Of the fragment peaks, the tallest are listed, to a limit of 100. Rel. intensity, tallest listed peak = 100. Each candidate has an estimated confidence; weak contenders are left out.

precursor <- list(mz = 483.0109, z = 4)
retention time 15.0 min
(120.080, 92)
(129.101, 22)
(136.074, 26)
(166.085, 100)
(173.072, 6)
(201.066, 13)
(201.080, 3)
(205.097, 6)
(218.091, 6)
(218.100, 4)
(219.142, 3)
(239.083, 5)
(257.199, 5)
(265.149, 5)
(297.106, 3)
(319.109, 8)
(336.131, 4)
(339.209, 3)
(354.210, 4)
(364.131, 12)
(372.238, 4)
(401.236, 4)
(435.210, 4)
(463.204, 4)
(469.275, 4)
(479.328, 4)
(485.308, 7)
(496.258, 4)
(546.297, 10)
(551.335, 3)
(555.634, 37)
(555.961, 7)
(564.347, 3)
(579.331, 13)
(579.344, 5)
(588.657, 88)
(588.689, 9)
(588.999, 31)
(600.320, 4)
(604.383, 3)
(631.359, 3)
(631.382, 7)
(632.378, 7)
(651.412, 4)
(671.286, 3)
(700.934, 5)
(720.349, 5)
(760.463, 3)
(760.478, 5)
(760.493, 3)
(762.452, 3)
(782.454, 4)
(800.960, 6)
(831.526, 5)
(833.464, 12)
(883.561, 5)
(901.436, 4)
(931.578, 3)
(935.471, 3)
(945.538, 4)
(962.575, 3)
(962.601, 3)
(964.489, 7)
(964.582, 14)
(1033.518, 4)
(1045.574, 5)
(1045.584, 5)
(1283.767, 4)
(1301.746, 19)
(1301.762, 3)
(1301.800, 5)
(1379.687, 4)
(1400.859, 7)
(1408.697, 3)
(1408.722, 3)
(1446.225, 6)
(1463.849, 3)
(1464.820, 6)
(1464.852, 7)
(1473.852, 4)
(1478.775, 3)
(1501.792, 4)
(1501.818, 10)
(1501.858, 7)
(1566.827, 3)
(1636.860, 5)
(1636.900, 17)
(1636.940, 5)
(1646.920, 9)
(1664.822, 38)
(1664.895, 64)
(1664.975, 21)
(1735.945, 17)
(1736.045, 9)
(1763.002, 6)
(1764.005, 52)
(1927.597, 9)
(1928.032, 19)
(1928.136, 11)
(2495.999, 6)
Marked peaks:
166.085 → y(1)
265.149 → y(2)
257.199 → b(2)
129.101 → b(2)++
372.238 → b(3)
485.308 → b(4)
632.378 → b(5)
760.478 → b(6)
831.526 → b(7)
945.538 → b(8)
1301.762 → b(11)
1501.818 → b(13)
1664.895 → b(14)
555.634 → b(14)+++
1764.005 → b(15)
588.657 → b(15)+++
354.210 → b(3)-H2O
1283.767 → b(11)-H2O
1646.920 → b(14)-H2O
604.383 → a(5)
1636.900 → a(14)
1735.945 → a(15)
173.072 → PC-CO internal
201.066 → PC internal
364.131 → PCY internal
463.204 → VPCY internal
120.080 → Imm-F
136.074 → Imm-Y
555.961 → b(14)+++ 13C
588.999 → b(15)+++ 13C
Peptide: KKDIFKANKEVPCYVF
Certainty: 0.99
Competing matches: -
PTMs: none; Elemental formula: C91H141N21O23S; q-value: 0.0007; Protein's organism: Homo sapiens; Measured neutral mass: 1928.014 Da; Stretches of unproven order: K9-V11, P12-C13

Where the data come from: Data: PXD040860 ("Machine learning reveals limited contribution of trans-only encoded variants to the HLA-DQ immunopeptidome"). Organism: Homo sapiens. Recorded for this sample: run type: fraction series; strain: IHW09060; material: HLA-homozygous B lymphoblastoid cells; medium: RPMI with 15% fetal bovine serum and sodium pyruvate; extract: HLA-DQ-bound peptides (SPVL3 antibody affinity eluate); fraction: RP-HPLC fraction 22. No protease was used to prepare these peptides. For these measurements the instrument was TripleTOF 5600.